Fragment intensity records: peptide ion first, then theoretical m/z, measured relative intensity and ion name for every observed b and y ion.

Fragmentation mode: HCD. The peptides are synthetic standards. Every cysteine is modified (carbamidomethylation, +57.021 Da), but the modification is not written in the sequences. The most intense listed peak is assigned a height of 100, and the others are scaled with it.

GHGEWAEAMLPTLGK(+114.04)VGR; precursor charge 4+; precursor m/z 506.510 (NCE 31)
- [175.119,2] y1
- [195.088,4] b2
- [232.140,5] y2
- [252.109,1] b3
- [284.119,1] b5²⁺
- [314.522,1] y8³⁺
- [315.688,2] y5²⁺
- [319.638,5] b6²⁺
- [331.209,6] y3
- [372.230,2] y6²⁺
- [381.152,5] b4
- [384.159,5] b7²⁺
- [419.678,5] b8²⁺
- [422.754,2] y7²⁺
- [471.280,100] y8²⁺
- [527.822,21] y9²⁺
- [567.231,10] b5
- [573.347,3] y4
- [593.342,2] y10²⁺
- [628.861,2] y11²⁺
- [630.368,23] y5
- [638.268,23] b6
- [743.452,17] y6
- [767.311,16] b7
- [838.348,11] b8
- [844.500,11] y7
- [941.553,35] y8
- [969.388,7] b9
- [1054.637,1] y9

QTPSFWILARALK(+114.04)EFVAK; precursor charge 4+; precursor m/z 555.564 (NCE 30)
- [147.113,3] y1
- [218.150,7] y2
- [230.114,4] b2
- [317.218,2] y3
- [414.198,2] b4
- [453.942,3] y11³⁺
- [464.287,2] y4
- [561.267,6] b5
- [588.348,3] y9²⁺
- [593.329,3] y5
- [623.867,32] y10²⁺
- [664.047,9] y16³⁺
- [680.409,100] y11²⁺
- [736.951,40] y12²⁺
- [747.346,10] b6
- [829.991,10] y13²⁺
- [835.467,1] y6
- [860.430,2] b7
- [903.525,3] y14²⁺
- [947.041,4] y15²⁺

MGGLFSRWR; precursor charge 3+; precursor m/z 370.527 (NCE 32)
- [175.119,19] y1
- [189.069,2] b2
- [302.669,3] y4²⁺
- [361.198,8] y2
- [376.204,6] y5²⁺
- [432.746,5] y6²⁺
- [461.256,16] y7²⁺
- [489.767,100] y8²⁺
- [604.331,3] y4
- [751.400,3] y5

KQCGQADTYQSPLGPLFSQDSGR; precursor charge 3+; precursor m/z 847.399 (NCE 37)
- [175.119,7] y1
- [319.172,52] y3
- [434.199,11] y4
- [445.195,13] b8²⁺
- [503.751,16] y9²⁺
- [532.262,5] y10²⁺
- [562.258,11] y5
- [602.271,9] b5
- [637.330,12] y12²⁺
- [649.290,51] y6
- [673.309,10] b6
- [680.846,4] y13²⁺
- [788.336,19] b7
- [796.358,74] y7
- [889.383,21] b8
- [909.442,18] y8
- [1006.495,86] y9
- [1052.447,17] b9
- [1063.517,100] y10
- [1176.601,28] y11
- [1180.505,10] b10
- [1267.537,10] b11
- [1273.654,56] y12
- [1360.686,17] y13

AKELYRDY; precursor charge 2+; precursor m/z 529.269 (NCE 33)
- [182.081,8] y1
- [200.139,17] b2
- [329.182,10] b3
- [438.732,2] b7²⁺
- [442.266,1] b4
- [453.209,6] y3
- [493.751,13] y7²⁺
- [616.273,21] y4
- [729.357,40] y5
- [858.399,100] y6
- [986.494,2] y7

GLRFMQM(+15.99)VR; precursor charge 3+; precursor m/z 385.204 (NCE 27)
- [164.111,5] b3²⁺
- [171.113,12] b2
- [175.119,46] y1
- [211.115,3] y3²⁺
- [274.187,68] y2
- [275.144,3] y4²⁺
- [303.165,10] b5²⁺
- [327.214,53] b3
- [340.665,2] y5²⁺
- [367.194,5] b6²⁺
- [421.223,100] y3
- [440.712,1] b7²⁺
- [474.282,56] b4
- [492.249,94] y7²⁺
- [548.791,6] y8²⁺
- [549.281,74] y4
- [605.323,53] b5
- [680.322,5] y5
- [733.381,18] b6
- [827.390,1] y6
- [880.417,2] b7

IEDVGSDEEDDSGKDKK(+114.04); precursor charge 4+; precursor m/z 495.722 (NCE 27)
- [243.134,17] b2
- [261.156,11] y1
- [345.201,2] y5²⁺
- [358.161,30] b3
- [388.717,19] y6²⁺
- [389.251,3] y2
- [422.193,1] y10³⁺
- [446.230,17] y7²⁺
- [457.229,20] b4
- [460.536,4] y11³⁺
- [489.546,3] y12³⁺
- [503.744,64] y8²⁺
- [514.251,17] b5
- [568.265,100] y9²⁺
- [573.911,2] b16³⁺
- [601.283,7] b6
- [632.786,59] y10²⁺
- [689.394,7] y5
- [690.300,49] y11²⁺
- [716.310,13] b7
- [733.816,12] y12²⁺
- [762.326,25] y13²⁺
- [776.426,7] y6
- [811.861,1] y14²⁺
- [845.352,3] b8
- [891.453,4] y7
- [1006.480,3] y8

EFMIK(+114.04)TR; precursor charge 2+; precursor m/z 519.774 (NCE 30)
- [175.119,8] y1
- [276.167,32] y2
- [277.118,27] b2
- [316.198,10] y4²⁺
- [381.718,13] y5²⁺
- [408.159,7] b3
- [455.252,4] y6²⁺
- [518.305,100] y3
- [631.389,69] y4
- [762.429,71] y5
- [909.497,3] y6